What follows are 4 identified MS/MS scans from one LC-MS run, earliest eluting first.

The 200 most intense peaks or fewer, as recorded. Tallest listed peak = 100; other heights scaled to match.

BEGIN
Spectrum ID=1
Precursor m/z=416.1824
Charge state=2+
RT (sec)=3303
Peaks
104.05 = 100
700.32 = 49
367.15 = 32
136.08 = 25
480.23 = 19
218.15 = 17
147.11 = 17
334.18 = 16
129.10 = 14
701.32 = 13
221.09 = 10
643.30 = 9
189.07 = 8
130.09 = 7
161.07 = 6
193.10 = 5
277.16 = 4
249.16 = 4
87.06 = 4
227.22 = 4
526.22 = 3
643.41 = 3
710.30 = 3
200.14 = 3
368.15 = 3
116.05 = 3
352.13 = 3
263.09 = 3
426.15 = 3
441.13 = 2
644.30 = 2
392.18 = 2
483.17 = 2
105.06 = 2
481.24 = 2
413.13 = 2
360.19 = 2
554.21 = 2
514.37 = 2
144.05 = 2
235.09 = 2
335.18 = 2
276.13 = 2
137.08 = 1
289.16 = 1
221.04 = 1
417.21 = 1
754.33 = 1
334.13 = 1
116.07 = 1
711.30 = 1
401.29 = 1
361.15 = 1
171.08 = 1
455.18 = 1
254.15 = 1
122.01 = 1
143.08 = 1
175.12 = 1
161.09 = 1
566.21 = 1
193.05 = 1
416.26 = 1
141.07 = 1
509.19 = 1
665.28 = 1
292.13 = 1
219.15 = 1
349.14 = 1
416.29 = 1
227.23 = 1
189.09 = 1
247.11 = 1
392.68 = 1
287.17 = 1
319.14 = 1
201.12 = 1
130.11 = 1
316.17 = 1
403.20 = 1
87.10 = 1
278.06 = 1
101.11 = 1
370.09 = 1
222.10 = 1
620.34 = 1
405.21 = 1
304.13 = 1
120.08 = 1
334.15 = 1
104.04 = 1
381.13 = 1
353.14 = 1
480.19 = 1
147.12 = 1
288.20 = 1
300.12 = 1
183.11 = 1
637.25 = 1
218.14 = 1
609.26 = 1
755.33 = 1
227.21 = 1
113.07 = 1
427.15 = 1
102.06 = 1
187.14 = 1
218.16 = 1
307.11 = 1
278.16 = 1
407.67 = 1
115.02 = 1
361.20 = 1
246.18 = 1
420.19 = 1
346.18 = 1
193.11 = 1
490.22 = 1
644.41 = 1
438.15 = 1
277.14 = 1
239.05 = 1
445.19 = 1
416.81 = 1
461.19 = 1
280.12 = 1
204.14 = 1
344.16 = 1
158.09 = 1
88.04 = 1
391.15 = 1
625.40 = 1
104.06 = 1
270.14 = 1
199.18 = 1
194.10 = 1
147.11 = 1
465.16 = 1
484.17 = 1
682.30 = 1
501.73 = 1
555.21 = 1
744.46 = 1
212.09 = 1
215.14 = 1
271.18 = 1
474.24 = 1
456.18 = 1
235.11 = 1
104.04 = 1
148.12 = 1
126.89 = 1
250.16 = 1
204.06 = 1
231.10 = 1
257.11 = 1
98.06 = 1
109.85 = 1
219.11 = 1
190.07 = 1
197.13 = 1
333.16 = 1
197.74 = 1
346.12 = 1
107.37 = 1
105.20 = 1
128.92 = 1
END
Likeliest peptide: MGYLC[+45.9877]AK (0.90)
What each peak is: y1 at 147.11, y2 at 218.15, y3 at 367.15, y4 at 480.23, y5 at 643.30, y6 at 700.32, b2 at 189.07, b3 at 352.13, y1-H2O at 129.10, y1-NH3 at 130.09, y2-H2O at 200.14, y2-NH3 at 201.12, y3-H2O at 349.14, b3-H2O at 334.13, a2 at 161.07, p-NH3²⁺ at 407.67, internal-C[+45.9877]A-CO at 193.05, internal-GY-CO at 193.10, internal-C[+45.9877]A at 221.04, internal-GY at 221.09, internal-LC[+45.9877]-CO at 235.09, internal-YL-CO at 249.16, internal-LC[+45.9877] at 263.09, internal-YL at 277.16, internal-GYL at 334.18, internal-YLC[+45.9877] at 426.15, internal-GYLC[+45.9877] at 483.17, imm(K) at 101.11, imm(M) at 104.05, imm(Y) at 136.08, imm(M)+i at 105.06, y1-H2O+i at 130.11, imm(Y)+i at 137.08, y1+i at 148.12, b2+i at 190.07, internal-GY-CO+i at 194.10, y2+i at 219.15, internal-GY+i at 222.10, internal-YL-CO+i at 250.16, internal-YL+i at 278.16, internal-GYL+i at 335.18, b3+i at 353.14, y3+i at 368.15, internal-YLC[+45.9877]+i at 427.15, y4+i at 481.24, internal-GYLC[+45.9877]+i at 484.17, y5+i at 644.30, y6+i at 701.32

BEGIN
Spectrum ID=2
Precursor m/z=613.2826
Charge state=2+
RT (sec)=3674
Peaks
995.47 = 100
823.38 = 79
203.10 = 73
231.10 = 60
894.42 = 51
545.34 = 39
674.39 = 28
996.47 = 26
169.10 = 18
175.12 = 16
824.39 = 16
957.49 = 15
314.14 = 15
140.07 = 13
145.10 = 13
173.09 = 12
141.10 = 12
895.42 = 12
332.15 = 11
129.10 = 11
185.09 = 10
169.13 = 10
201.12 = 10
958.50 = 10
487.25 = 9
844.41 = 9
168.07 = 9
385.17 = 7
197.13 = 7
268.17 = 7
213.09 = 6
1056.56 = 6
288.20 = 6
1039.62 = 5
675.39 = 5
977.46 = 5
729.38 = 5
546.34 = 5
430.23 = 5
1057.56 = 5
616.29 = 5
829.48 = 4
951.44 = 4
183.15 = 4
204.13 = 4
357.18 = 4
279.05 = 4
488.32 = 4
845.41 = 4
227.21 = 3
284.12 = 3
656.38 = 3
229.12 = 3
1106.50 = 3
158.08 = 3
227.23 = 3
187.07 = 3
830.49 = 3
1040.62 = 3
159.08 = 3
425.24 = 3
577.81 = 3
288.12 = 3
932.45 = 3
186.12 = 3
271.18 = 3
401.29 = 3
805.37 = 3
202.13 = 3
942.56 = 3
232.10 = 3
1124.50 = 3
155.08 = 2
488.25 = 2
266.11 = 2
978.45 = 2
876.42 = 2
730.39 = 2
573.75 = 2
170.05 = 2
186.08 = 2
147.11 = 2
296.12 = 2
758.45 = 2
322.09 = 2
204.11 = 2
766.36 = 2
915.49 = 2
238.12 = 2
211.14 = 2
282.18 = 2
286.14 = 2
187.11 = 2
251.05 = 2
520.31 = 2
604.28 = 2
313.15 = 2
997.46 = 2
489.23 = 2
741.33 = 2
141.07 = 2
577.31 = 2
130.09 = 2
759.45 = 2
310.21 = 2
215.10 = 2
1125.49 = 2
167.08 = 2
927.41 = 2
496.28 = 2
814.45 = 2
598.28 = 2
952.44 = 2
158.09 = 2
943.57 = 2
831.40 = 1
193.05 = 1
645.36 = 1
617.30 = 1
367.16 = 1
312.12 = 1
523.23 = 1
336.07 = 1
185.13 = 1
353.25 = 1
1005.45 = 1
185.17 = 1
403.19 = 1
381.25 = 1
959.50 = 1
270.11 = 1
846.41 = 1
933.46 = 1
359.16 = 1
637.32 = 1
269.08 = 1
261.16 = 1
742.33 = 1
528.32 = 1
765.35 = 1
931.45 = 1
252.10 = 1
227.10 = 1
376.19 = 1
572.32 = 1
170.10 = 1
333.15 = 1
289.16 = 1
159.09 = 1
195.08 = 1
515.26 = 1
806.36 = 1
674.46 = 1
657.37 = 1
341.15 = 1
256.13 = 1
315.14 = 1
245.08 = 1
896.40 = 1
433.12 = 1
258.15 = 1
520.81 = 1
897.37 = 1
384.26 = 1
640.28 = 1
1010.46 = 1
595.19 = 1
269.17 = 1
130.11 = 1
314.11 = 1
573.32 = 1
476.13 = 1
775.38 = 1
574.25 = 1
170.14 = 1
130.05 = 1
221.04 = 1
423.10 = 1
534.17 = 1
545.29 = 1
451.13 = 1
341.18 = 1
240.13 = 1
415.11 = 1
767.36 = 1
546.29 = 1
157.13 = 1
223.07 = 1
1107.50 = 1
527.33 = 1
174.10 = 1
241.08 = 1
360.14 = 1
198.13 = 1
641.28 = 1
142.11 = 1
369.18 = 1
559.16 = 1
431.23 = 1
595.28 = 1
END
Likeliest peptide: TETAC[+45.9877]EGSILR (0.90)
Taxon: Danio rerio
What each peak is: y1 at 175.12, y2 at 288.20, y3 at 401.29, y4 at 488.32, y5 at 545.34, y6 at 674.39, y7 at 823.38, y8 at 894.42, y9 at 995.47, b2 at 231.10, b3 at 332.15, b4 at 403.19, y1-NH3 at 158.09, y2-NH3 at 271.18, y3-NH3 at 384.26, y5-H2O at 527.33, y5-NH3 at 528.32, y6-H2O at 656.38, y7-H2O at 805.37, y7-NH3 at 806.36, y8-H2O at 876.42, y9-H2O at 977.46, y9-H2O²⁺ at 489.23, y10-H2O at 1106.50, b2-H2O at 213.09, b3-H2O at 314.14, b4-H2O at 385.17, b5-H2O at 534.17, a2 at 203.10, p-H2O²⁺ at 604.28, internal-TA-CO at 145.10, internal-TA-H2O at 155.08, internal-EG-CO at 159.08, internal-TA at 173.09, internal-EG at 187.07, internal-AC[+45.9877]-CO at 193.05, internal-SI at 201.12, internal-AC[+45.9877] at 221.04, internal-GSI-H2O at 240.13, internal-C[+45.9877]E-CO at 251.05, internal-GSI at 258.15, internal-C[+45.9877]E at 279.05, internal-TAC[+45.9877] at 322.09, internal-C[+45.9877]EG at 336.07, internal-C[+45.9877]EGS at 423.10, internal-ETAC[+45.9877] at 451.13, internal-TA+i at 174.10, internal-SI+i at 202.13, a2+i at 204.11, b2+i at 232.10, b3-H2O+i at 315.14, b3+i at 333.15, y5+i at 546.34, y6+i at 675.39, y7+i at 824.39, y8+i at 895.42, y9+i at 996.47, y10-H2O+i at 1107.50
Likely also present: DITEEIM(ox)SGGR [z=2] - b2 at 229.12, y3 at 289.16, y4 at 376.19, y5 at 523.23, y7 at 765.35

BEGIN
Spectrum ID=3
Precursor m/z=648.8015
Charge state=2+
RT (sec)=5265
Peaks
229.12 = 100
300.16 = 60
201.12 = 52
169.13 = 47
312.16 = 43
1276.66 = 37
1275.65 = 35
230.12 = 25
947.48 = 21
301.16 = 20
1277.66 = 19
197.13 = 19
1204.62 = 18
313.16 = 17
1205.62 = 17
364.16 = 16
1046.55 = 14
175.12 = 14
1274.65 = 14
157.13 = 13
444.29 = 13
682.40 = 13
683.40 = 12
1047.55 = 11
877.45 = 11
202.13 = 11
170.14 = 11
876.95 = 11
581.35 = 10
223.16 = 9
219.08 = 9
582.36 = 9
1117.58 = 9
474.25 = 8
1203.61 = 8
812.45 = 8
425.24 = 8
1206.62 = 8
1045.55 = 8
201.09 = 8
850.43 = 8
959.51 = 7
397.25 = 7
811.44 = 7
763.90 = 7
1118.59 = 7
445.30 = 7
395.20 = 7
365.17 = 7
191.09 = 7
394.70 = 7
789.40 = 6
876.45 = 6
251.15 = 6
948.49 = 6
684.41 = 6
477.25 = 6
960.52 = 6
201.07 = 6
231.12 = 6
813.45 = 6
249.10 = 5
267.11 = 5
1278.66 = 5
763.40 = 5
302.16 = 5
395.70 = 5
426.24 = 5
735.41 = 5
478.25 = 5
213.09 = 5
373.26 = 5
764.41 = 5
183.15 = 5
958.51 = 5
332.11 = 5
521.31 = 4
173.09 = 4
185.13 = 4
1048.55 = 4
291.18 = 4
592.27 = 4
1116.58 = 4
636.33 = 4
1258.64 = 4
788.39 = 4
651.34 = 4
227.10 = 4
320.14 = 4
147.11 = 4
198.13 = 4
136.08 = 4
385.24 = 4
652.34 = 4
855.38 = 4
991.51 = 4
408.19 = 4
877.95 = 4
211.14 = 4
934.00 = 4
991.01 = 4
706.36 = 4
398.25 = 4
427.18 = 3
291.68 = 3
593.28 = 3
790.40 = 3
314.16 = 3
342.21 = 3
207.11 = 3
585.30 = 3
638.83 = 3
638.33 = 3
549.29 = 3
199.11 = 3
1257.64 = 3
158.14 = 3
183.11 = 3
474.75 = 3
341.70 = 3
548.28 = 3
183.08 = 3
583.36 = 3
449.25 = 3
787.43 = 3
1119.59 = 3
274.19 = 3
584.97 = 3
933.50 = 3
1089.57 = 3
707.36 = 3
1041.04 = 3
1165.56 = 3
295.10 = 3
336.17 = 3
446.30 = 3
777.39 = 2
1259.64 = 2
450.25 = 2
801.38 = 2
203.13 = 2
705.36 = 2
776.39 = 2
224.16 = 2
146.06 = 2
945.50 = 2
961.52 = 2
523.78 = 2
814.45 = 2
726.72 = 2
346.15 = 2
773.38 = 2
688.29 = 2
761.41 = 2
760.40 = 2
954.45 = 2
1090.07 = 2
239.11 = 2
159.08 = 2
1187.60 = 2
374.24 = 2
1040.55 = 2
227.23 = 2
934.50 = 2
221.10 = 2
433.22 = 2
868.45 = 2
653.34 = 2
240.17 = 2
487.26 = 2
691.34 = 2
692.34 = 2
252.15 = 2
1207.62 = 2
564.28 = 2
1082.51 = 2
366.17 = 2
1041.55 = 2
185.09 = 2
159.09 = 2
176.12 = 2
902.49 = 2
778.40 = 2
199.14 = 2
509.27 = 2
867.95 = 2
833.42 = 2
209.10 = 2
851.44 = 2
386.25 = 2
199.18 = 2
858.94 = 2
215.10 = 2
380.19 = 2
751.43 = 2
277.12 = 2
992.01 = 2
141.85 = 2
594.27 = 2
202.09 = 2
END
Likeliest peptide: MSMPDVDFNLK (0.90)
Explained intensity: 7%
Taxon: Danio rerio
What each peak is: y1 at 147.11, y3 at 374.24, y4 at 521.31, y5 at 636.33, y6 at 735.41, y7 at 850.43, y8 at 947.48, y8²⁺ at 474.25, y10 at 1165.56, b2 at 219.08, b2-H2O at 201.07, b3-H2O at 332.11, a2 at 191.09, y8²⁺+i at 474.75, y7+i at 851.44, y8+i at 948.49
Likely also present: VEALPVDLPEHIASASFETHAVVR [z=4] - y1 at 175.12, b2 at 229.12, y2 at 274.19, b3 at 300.16, y3 at 373.26, y4 at 444.29, y5 at 581.35, y6 at 682.40, y7 at 811.44, y8 at 958.51, y9 at 1045.55, y10 at 1116.58, y11 at 1203.61, y12 at 1274.65

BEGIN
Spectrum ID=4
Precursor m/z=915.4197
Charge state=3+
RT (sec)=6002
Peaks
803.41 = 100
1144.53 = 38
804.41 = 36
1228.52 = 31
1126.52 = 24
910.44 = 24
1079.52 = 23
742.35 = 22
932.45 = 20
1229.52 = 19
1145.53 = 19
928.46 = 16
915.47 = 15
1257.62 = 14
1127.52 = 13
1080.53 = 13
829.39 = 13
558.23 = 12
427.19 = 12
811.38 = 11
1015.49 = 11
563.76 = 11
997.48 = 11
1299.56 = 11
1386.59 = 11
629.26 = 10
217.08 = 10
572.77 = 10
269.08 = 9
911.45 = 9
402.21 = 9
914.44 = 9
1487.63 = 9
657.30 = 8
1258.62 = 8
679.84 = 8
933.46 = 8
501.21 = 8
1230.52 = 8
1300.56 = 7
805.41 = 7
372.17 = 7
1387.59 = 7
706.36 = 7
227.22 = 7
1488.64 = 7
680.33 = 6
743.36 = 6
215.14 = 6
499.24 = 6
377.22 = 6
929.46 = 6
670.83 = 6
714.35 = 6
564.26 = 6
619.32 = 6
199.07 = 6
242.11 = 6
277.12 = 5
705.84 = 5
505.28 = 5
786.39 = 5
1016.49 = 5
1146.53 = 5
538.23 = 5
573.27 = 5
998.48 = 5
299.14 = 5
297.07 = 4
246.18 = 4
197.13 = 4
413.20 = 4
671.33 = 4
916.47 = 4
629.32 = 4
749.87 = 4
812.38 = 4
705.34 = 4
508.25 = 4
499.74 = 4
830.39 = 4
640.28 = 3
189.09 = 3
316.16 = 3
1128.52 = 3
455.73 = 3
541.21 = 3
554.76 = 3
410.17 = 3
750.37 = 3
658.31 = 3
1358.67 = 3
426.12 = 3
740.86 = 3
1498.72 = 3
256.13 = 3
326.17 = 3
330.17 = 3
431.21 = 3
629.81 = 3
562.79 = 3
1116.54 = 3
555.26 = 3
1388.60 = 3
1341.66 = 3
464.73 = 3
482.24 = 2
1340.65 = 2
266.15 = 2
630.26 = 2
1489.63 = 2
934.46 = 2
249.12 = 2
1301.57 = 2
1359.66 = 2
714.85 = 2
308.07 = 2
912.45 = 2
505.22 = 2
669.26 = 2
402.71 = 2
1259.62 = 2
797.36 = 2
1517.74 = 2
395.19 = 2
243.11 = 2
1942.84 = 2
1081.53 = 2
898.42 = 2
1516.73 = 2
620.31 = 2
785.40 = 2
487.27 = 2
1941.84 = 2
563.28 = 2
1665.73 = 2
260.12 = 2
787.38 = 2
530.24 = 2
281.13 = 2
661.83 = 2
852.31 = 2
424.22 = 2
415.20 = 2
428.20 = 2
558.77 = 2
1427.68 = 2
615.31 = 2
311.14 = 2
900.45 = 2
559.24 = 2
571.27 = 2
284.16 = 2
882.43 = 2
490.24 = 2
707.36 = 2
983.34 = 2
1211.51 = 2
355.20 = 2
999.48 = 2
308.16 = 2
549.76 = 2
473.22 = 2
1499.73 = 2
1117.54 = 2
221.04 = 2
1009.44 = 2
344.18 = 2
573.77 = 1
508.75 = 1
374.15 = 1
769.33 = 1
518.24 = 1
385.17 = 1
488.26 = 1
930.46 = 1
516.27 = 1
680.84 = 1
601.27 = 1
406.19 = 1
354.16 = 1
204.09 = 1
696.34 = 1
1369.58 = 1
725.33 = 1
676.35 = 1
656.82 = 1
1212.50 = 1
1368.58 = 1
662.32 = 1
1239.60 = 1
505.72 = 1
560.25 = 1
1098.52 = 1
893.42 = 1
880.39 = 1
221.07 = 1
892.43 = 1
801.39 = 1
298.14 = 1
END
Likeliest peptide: AYHEQLSVSEITSAC[+45.9877]FEPSNQMVK (0.90)
Taxon: Danio rerio
What each peak is: y2 at 246.18, y3 at 377.22, y4 at 505.28, y5 at 619.32, y6 at 706.36, y7 at 803.41, y7²⁺ at 402.21, y8 at 932.45, y9 at 1079.52, y10 at 1228.52, y11 at 1299.56, y12 at 1386.59, y13 at 1487.63, b3 at 372.17, b4 at 501.21, b6 at 742.35, b7 at 829.39, b7²⁺ at 415.20, b8 at 928.46, b8²⁺ at 464.73, b9 at 1015.49, b9²⁺ at 508.25, b10 at 1144.53, b10²⁺ at 572.77, b11 at 1257.62, b12 at 1358.67, b12²⁺ at 679.84, b14 at 1516.73, b15 at 1665.73, b17 at 1941.84, y4-H2O at 487.27, y4-NH3 at 488.26, y7-H2O at 785.40, y12-H2O at 1368.58, b3-H2O at 354.16, b6-NH3 at 725.33, b7-H2O at 811.38, b7-H2O²⁺ at 406.19, b8-H2O at 910.44, b8-H2O²⁺ at 455.73, b9-H2O at 997.48, b9-H2O²⁺ at 499.24, b10-H2O at 1126.52, b10-H2O²⁺ at 563.76, b11-H2O at 1239.60, b11-H2O²⁺ at 620.31, b12-H2O at 1340.65, b12-H2O²⁺ at 670.83, b13-H2O at 1427.68, b13-H2O²⁺ at 714.35, b14-H2O at 1498.72, b14-H2O²⁺ at 749.87, a4 at 473.22, a7 at 801.39, a10 at 1116.54, internal-TS at 189.09, internal-IT-H2O at 197.13, internal-SE-H2O at 199.07, internal-IT at 215.14, internal-SE at 217.08, internal-AC[+45.9877] at 221.04, internal-TSA-H2O at 242.11, internal-NQ at 243.11, internal-FE-CO at 249.12, internal-TSA at 260.12, internal-C[+45.9877]F-CO at 269.08, internal-FE at 277.12, internal-PSN-H2O at 281.13, internal-C[+45.9877]F at 297.07, internal-PSN at 299.14, internal-SAC[+45.9877] at 308.07, internal-EIT-H2O at 326.17, internal-SEI at 330.17, internal-EIT at 344.18, internal-NQM at 374.15, internal-C[+45.9877]FE at 426.12, internal-PSNQ at 427.19, internal-SEIT at 431.21, internal-YHEQ at 558.23, internal-PSNQMV at 657.30, y7²⁺+i at 402.71, internal-PSNQ+i at 428.20, b9-H2O²⁺+i at 499.74, b9²⁺+i at 508.75, internal-YHEQ+i at 559.24, b10-H2O²⁺+i at 564.26, b10²⁺+i at 573.27, b10²⁺+2i at 573.77, internal-PSNQMV+i at 658.31, b12-H2O²⁺+i at 671.33, b12²⁺+i at 680.33, b12²⁺+2i at 680.84, y6+i at 707.36, b6+i at 743.36, b14-H2O²⁺+i at 750.37, y7+i at 804.41, y7+2i at 805.41, b7-H2O+i at 812.38, b7+i at 830.39, b8-H2O+i at 911.45, b8-H2O+2i at 912.45, b8+i at 929.46, b8+2i at 930.46, y8+i at 933.46, y8+2i at 934.46, b9-H2O+i at 998.48, b9-H2O+2i at 999.48, b9+i at 1016.49, y9+i at 1080.53, y9+2i at 1081.53, a10+i at 1117.54, b10-H2O+i at 1127.52, b10-H2O+2i at 1128.52, b10+i at 1145.53, b10+2i at 1146.53, y10+i at 1229.52, y10+2i at 1230.52, b11+i at 1258.62, b11+2i at 1259.62, y11+i at 1300.56, y11+2i at 1301.57, b12-H2O+i at 1341.66, y12-H2O+i at 1369.58, y12+i at 1387.59, y12+2i at 1388.60, y13+i at 1488.64, y13+2i at 1489.63, b14-H2O+i at 1499.73, b14+i at 1517.74, b17+i at 1942.84

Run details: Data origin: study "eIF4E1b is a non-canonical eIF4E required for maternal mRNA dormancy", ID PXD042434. organism=Danio rerio. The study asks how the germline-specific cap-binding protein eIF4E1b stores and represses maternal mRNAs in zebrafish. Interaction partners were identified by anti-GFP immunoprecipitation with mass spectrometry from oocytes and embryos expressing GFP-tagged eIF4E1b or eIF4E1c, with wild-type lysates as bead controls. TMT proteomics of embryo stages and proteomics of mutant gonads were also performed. Anti-GFP agarose immunoprecipitation from oocyte or embryo lysates, on-bead tryptic digestion; nanoLC (PepMap C18, 120 min gradient) on Orbitrap Exploris 480 or Orbitrap Eclipse with FAIMS, data-dependent acquisition. Digestion was done with trypsin. Precursors were fragmented using HCD.